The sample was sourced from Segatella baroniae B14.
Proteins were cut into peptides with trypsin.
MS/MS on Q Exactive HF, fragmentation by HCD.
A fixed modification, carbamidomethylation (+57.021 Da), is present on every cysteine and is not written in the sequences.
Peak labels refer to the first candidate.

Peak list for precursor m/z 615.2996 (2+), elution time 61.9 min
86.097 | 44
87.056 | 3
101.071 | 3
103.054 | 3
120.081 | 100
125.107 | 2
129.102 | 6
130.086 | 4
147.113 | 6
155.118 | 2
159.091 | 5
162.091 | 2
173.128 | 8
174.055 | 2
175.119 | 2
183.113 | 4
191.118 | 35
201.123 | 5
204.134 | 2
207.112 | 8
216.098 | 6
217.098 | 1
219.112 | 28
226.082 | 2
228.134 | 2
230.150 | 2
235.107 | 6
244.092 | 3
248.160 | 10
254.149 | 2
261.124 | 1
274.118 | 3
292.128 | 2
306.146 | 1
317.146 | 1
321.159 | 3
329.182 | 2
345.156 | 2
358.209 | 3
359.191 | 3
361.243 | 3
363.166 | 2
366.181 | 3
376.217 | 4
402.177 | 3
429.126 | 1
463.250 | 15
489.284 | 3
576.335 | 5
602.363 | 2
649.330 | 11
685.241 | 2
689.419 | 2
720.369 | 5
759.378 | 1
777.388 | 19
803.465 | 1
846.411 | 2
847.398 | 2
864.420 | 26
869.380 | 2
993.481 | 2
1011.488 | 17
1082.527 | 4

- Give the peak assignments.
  {"101.071": "imm. Q", "120.081": "imm. F", "129.102": "y1-18", "130.086": "y1-17", "147.113": "y1", "159.091": "imm. W", "191.118": "a2", "207.112": "internal FS-28", "216.098": "internal SQ", "217.098": "internal FS-18", "219.112": "b2", "230.150": "y2-18", "235.107": "internal FS", "248.160": "y2", "274.118": "internal WS", "292.128": "internal FSG", "306.146": "internal AFS", "317.146": "internal SQT", "345.156": "internal AWS", "358.209": "y3-18", "359.191": "y3-17", "363.166": "internal AFSG", "366.181": "b3", "376.217": "y3", "402.177": "internal WSQ", "463.250": "y4", "649.330": "y5", "720.369": "y6", "759.378": "y7-18", "777.388": "y7", "846.411": "y8-18", "847.398": "y8-17", "864.420": "y8", "993.481": "y9-18", "1011.488": "y9", "1082.527": "y10"}

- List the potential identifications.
  - FAFSGAWSQTK | 99%

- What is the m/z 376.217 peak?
  At m/z 376.217: y3, corresponding to the last 3 residues (QTK), charge 1+.

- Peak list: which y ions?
  y1, y2, y3, y4, y5, y6, y7, y8, y9 and y10.

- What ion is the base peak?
  m/z 120.081 represents imm. F, namely the immonium ion of phenylalanine.